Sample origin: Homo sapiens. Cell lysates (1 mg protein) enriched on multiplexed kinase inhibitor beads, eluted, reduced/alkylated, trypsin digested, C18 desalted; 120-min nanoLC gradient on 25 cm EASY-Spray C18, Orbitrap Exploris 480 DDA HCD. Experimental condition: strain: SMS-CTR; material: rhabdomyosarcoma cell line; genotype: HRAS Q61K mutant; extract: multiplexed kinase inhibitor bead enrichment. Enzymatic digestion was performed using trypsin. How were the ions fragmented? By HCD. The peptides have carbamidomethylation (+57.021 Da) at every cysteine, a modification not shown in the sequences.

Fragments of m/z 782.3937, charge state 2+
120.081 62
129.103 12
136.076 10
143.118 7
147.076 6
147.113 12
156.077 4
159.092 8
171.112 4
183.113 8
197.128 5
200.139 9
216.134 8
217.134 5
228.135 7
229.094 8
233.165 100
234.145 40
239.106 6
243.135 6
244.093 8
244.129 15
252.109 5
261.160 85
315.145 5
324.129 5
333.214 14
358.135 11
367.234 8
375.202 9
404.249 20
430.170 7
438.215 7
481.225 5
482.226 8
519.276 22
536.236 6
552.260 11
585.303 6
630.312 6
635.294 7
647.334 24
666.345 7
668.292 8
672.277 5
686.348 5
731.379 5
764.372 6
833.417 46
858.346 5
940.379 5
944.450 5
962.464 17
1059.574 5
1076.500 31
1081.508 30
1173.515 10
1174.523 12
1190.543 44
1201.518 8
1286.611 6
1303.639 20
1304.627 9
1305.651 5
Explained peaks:
a2 233.165
b2 261.160
imm(F) 120.081
y7 833.417
y10 1190.543
y2 234.145
y9 1076.500
y6 647.334
y5 519.276
y11 1303.639
y4 404.249
y8 962.464
y3 333.214
y1 147.113
y10-NH3 isotope 1174.523
y1-H2O 129.103
NNE internal 358.135
y10-NH3 1173.515
IN-CO internal 200.139
FIN internal 375.202
imm(W) 159.092
y2-H2O 216.134
NE internal 244.093
NN internal 229.094
AV-CO internal 143.118
NEW internal 430.170
IN internal 228.135
y6-NH3 630.312
y11-NH3 1286.611
b5-NH3 585.303
y8-H2O 944.450
WQ internal 315.145
b6 731.379
AV internal 171.112
Candidates, best first:
1) LFINNEWQDAVSK, probability 99%
Molecular formula: C71H106N18O22; Mass error: -0.0 ppm; Share of listed intensity explained: 75%; Cleavages seen: 11 of 12; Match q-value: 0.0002; Organism: Homo sapiens; Stretches of unproven order: L1-F2